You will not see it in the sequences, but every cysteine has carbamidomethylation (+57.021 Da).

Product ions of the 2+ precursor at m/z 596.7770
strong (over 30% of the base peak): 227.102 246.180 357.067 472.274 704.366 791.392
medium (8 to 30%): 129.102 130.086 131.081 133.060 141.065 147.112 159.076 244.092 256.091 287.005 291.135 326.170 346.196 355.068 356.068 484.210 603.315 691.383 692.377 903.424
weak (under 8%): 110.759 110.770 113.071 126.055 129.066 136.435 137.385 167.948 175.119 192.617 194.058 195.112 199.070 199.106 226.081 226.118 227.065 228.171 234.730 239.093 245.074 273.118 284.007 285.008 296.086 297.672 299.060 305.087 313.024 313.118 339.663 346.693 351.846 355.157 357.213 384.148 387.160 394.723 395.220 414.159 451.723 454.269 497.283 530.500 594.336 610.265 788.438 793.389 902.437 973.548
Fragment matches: 472.27 y4, 791.39 y7, 246.18 y2, 704.37 y6, 227.10 internal-PE, 256.09 b3-H2O, 141.07 b2-H2O, 603.32 y5, 326.17 internal-PEV, 147.11 y1, 244.09 internal-DQ, 129.10 y1-H2O, 130.09 y1-NH3, 131.08 a2, 159.08 b2, 357.21 y3-H2O, 228.17 y2-H2O, 199.11 internal-PE-CO, 384.15 b4-H2O
Call: GTDQSTMPEVK - 99%
Chemical formula: C48H81N13O20S | Calculated mass: 1191.5442 Da | Precursor mass error: -3.9 ppm | Intensity explained: 54% | Cleavages seen: 7 of 10 | From protein: Multivesicular body subunit 12B (MVB12B, Q9H7P6) | Residues: 26-36 | Precursor neutral mass: 1191.539 Da | Order taken from the database: G1-T2, D3-Q4, P8-E9

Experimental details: Sample from Homo sapiens. Peptides were generated by digestion with trypsin. Fragment ions were generated by HCD.